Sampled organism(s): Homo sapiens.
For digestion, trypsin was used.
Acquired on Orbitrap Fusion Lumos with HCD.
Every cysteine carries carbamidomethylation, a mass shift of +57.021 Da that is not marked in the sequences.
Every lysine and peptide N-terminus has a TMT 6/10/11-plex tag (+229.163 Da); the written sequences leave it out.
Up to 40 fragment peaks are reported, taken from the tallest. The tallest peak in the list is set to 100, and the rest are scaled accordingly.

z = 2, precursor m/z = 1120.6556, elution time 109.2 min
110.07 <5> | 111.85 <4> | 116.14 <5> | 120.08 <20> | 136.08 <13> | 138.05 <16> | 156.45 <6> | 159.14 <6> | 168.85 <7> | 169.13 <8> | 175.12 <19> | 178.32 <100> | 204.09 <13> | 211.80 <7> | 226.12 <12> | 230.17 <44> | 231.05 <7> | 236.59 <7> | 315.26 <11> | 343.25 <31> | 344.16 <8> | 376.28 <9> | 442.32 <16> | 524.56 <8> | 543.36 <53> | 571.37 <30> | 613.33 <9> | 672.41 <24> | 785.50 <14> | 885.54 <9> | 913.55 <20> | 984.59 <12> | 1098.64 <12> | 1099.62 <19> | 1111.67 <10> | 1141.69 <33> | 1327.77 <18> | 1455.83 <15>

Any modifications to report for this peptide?
No reportable modification.

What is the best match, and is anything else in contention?
LVETLQADSGLLLDALLAR, 99%

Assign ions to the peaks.
y1 175.12; y5 543.36; y11 1141.69; y13 1327.77; y14 1455.83; b1 343.25; b2 442.32; b3 571.37; b4 672.41; b5 785.50; b6 913.55; b7 984.59; b8 1099.62; a1 315.26; cleaved tag 230.17

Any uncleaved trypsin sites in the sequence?
None.

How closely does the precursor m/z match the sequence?
-1.1 ppm, based on a calculated m/z of 1120.6568.